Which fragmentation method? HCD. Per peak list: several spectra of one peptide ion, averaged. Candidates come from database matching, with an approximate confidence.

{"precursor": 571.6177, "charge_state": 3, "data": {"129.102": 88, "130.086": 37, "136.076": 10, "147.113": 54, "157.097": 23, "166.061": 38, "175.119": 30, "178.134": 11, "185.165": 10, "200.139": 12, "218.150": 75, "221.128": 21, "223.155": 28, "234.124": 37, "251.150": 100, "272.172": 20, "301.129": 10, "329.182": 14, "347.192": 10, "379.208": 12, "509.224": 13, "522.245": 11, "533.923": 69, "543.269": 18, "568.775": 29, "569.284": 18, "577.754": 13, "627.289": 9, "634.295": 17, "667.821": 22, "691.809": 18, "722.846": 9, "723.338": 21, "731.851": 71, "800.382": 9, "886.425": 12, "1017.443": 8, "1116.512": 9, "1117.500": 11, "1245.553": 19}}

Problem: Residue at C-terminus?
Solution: K, that is, lysine.

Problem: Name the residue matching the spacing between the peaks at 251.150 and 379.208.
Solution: Observed difference: 128.058. Matching residue: glutamine (Q). Residue mass: 128.059.

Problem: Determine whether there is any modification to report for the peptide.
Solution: No modification to report.

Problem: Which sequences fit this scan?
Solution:
1. LHQNASREEAMVEAK (confident)

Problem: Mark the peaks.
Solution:
- 251.15: b2
- 129.10: y1-H2O
- 218.15: y2
- 731.85: y13^2+
- 533.92: y14^3+
- 147.11: y1
- 130.09: y1-NH3
- 568.78: b10^2+
- 223.16: a2
- 667.82: y12^2+
- 723.34: y13-NH3^2+
- 569.28: b10^2+ isotope
- 634.30: b11^2+
- 329.18: y3-H2O
- 200.14: y2-H2O
- 379.21: b3
- 347.19: y3
- 722.85: y13-H2O^2+
- 800.38: y14^2+